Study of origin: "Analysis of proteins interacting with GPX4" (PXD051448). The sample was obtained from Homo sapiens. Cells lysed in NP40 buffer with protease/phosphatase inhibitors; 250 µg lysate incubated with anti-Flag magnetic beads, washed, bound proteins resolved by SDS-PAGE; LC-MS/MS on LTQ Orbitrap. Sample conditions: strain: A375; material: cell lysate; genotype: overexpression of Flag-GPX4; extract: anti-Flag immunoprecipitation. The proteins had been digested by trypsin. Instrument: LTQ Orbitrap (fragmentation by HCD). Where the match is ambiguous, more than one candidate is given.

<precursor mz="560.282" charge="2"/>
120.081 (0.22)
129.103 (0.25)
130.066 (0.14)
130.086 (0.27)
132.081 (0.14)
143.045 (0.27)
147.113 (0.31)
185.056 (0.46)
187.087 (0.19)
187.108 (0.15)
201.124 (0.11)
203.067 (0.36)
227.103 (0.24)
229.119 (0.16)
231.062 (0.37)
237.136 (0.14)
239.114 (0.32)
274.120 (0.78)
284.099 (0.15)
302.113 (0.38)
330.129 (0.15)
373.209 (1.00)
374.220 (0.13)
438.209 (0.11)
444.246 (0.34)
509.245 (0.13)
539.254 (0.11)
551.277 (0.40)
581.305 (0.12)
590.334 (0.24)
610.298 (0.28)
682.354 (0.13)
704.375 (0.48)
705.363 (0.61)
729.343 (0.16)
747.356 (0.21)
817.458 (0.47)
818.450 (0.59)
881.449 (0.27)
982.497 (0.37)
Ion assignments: y1 147.11 | y3 373.21 | y4 444.25 | y5 581.31 | y6 682.35 | y8 881.45 | y9 982.50 | b2 239.11 | b4 438.21 | b5 539.25 | b7 747.36 | y1-18 129.10 | y1-17 130.09 | b7-18 729.34 | precursor-18(2+) 551.28
Top hit: HTAQTHAPEK
Match probability: 0.99
Other candidates: none found
Mods: none
Monoisotopic mass: 1118.5469 Da
Share of listed intensity explained: 37%
Bonds covered: 7 of 9
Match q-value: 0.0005
Measured neutral mass: 1118.549 Da
Peptide ends: one end was not made by the enzyme
Order not shown by the fragments: A3-Q4, P8-E9